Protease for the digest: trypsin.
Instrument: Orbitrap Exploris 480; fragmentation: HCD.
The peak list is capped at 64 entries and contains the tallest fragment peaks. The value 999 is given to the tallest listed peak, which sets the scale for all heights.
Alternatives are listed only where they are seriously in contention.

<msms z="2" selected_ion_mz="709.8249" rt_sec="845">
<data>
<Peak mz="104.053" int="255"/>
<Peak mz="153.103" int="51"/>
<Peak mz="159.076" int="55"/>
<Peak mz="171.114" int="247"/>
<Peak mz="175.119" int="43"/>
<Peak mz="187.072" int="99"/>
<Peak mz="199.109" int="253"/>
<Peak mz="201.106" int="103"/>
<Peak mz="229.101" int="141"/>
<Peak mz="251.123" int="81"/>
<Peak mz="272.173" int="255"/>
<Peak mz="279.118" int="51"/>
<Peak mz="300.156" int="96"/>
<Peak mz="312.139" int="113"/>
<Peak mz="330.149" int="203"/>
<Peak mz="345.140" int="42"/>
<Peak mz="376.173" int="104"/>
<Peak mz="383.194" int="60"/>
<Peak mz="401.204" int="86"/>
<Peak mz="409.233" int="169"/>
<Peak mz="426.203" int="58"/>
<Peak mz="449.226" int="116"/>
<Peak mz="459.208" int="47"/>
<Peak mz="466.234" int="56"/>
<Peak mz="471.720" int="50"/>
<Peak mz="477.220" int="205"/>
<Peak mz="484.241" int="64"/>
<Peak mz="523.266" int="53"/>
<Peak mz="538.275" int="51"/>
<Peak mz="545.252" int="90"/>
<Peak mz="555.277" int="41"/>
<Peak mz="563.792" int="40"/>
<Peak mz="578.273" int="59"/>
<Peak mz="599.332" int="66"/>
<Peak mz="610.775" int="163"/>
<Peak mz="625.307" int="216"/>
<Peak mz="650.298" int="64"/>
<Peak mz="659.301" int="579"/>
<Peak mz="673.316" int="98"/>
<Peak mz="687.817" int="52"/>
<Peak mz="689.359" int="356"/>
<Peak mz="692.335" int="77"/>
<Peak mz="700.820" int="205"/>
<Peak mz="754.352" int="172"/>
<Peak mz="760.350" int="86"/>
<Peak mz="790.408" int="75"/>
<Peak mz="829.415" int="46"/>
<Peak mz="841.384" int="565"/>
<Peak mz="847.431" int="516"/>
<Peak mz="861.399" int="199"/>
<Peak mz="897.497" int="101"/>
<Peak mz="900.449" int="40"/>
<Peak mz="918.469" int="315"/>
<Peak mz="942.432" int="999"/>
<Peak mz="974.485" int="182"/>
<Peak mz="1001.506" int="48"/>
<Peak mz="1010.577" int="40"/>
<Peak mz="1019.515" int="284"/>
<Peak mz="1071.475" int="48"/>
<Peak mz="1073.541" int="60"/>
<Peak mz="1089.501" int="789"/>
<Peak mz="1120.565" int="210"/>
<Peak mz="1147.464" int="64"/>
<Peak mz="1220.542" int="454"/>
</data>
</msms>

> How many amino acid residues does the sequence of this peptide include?
12 amino acid residues.

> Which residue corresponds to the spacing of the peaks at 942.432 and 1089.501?
The gap equals 147.069 and corresponds to phenylalanine (F), which has a residue mass of 147.068.

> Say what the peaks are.
104.053 -> immonium M, 171.114 -> a2, 175.119 -> y1, 199.109 -> b2, 201.106 -> int PM-CO, 229.101 -> int PM, 251.123 -> int MF-CO, 272.173 -> y2, 279.118 -> int MF, 312.139 -> b3-H2O, 330.149 -> b3, 376.173 -> int PMF, 409.233 -> y3, 449.226 -> a4, 459.208 -> b4-H2O, 471.720 -> y8 2+, 477.220 -> b4, 538.275 -> y4, 545.252 -> y9 2+, 610.775 -> y10 2+, 625.307 -> y5, 650.298 -> y11-H2O 2+, 659.301 -> y11 2+, 700.820 -> precursor-H2O 2+, 754.352 -> y6, 841.384 -> y7, 942.432 -> y8, 1089.501 -> y9, 1220.542 -> y10

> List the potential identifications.
* TPMFTSESEHPR 99%
Probably mixed in: DALTTAGTPTTAGSR, 2+, precursor 710.36. Ions: 187.072 -> b2, 300.156 -> b3, 401.204 -> b4, 689.359 -> y7, 790.408 -> y8, 847.431 -> y9, 918.469 -> y10, 1019.515 -> y11, 1120.565 -> y12